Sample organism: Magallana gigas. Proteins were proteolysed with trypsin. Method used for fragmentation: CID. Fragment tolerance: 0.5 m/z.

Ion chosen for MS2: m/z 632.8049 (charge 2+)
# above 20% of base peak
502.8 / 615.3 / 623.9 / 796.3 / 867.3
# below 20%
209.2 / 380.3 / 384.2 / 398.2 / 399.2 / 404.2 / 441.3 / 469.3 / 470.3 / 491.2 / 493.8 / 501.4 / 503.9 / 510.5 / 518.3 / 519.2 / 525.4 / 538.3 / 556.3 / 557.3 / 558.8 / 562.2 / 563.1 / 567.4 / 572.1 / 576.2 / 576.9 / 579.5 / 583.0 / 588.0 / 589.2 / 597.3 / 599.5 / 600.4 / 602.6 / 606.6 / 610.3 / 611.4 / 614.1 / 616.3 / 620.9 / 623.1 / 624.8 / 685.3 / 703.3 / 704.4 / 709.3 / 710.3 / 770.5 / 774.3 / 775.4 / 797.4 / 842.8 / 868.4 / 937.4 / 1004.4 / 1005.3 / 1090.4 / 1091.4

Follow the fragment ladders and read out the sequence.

The precursor's neutral mass is 1263.595 Da, given m/z 632.8049 and charge 2+.

y series, read from the C-terminus, starting from water plus a proton (19.018):
y ion 404.2: +385.2 = an unassigned stretch
y ion 491.2: +87.0 = S
y ion 562.2: +71.0 = A
y ion 709.3: +147.1 = F
y ion 796.3: +87.0 = S
y ion 867.3: +71.0 = A
y ion 1004.4: +137.1 = H
Delta (MH+ - last y): 260.2 = a gap that fits E + M, or F + L/I, or L/I + M(+15.99), or P + Y (order open)

Here is the b series, read from the N-terminus and starting from a proton (1.007):
b ion 398.2: +397.2 = an unassigned stretch
b ion 469.3: +71.1 = A
b ion 556.3: +87.0 = S
b ion 703.3: +147.0 = F
b ion 774.3: +71.0 = A
b ion 1090.4: +316.1 = a gap that fits C(+57.02) + R (order open)
Beyond the last b ion, up to the whole peptide (MH+, less water): 156.2 = R

Between the cleavages of b 1090.4 and y 404.2, by the precursor mass: 229.0 = a gap that fits D + N, or K/Q + T (order open)

Sequence with mass gaps: [260.2 Da]HASFAS[229.0 Da]R.

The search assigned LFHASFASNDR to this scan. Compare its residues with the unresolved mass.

LF weighs 260.152, for the gap of 260.2.
ND weighs 229.070, for the gap of 229.0.
The peptide's calculated mass is 1263.600 Da.

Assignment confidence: 99%
Annotation:
| m/z | ion |
|---|---|
| 404.2 | y3 |
| 491.2 | y4 |
| 562.2 | y5 |
| 709.3 | y6 |
| 796.3 | y7 |
| 867.3 | y8 |
| 1004.4 | y9 |
| 502.8 | y9²⁺ |
| 576.2 | y10²⁺ |
| 398.2 | b3 |
| 469.3 | b4 |
| 556.3 | b5 |
| 703.3 | b6 |
| 774.3 | b7 |
| 1090.4 | b10 |
| 493.8 | y9-H2O²⁺ |
| 380.3 | b3-H2O |
| 685.3 | b6-H2O |
| 623.9 | parent-H2O²⁺ |
| 399.2 | b3+i |
| 470.3 | b4+i |
| 557.3 | b5+i |
| 563.1 | y5+i |
| 704.4 | b6+i |
| 710.3 | y6+i |
| 775.4 | b7+i |
| 797.4 | y7+i |
| 868.4 | y8+i |
| 1005.3 | y9+i |